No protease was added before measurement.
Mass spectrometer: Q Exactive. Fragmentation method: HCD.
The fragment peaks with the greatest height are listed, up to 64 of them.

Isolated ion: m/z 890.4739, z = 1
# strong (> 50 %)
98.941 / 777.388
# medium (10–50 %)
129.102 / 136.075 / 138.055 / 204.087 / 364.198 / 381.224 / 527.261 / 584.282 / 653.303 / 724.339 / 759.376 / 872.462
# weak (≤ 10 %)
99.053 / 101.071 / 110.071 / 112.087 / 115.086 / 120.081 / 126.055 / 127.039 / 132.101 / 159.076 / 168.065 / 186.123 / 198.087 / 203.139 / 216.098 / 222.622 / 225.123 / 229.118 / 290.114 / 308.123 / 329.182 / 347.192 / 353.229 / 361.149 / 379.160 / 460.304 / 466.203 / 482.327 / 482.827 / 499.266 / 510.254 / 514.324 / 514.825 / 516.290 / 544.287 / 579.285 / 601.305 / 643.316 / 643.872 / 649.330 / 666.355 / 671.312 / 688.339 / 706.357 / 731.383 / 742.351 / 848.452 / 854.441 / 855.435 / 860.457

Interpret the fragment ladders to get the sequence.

The 1+ precursor at m/z 890.4739 corresponds to a neutral mass of 889.467 Da.

y series, C-terminal end first, starting from the mass of water plus a proton (19.018):
y1 132.101: +113.083 = L/I
y2 203.139: +71.038 = A
y4 347.192: +144.053 = tentatively G + S, order unknown
y5 510.254: +163.062 = Y
y6 666.355: +156.101 = R
Delta (MH+ - last y): 224.12 = an unread stretch

b-ion series, N-terminus onward, starting at 1.007 (a proton):
b? 225.123: +224.116 = an unread stretch
b? 381.224: +156.101 = R
b? 544.287: +163.063 = Y
b? 601.305: +57.018 = G
b? 688.339: +87.034 = S
b? 759.376: +71.037 = A
Delta (MH+ - H2O - last b): 113.09 = L/I

Combined: [224.116 Da]RYGSAL. These steps give only the mass of each gap. Any L could be I.

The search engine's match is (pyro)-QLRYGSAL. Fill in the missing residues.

224.116 Da is (pyro)-QL, whose residues add up to 224.116.
Whole peptide: calculated 889.466 Da, measured 889.467.

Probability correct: 99%
Identified fragments:
872.462	prec-H2O
381.224	b3
527.261	b4-NH3
584.282	b5-NH3
759.376	b7
136.075	imm. Y
671.312	b6-NH3
731.383	a7
510.254	y5
649.330	y6-NH3
688.339	b6
544.287	b4
203.139	y2
198.087	int. GSA-H2O
308.123	int. YGS
742.351	b7-NH3
379.160	int. YGSA
329.182	y4-H2O
347.192	y4
101.071	imm. Q
112.087	imm. R-NH3
666.355	y6
216.098	int. GSA
601.305	b5
225.123	b2
516.290	a4
353.229	a3
290.114	int. YGS-H2O
132.101	y1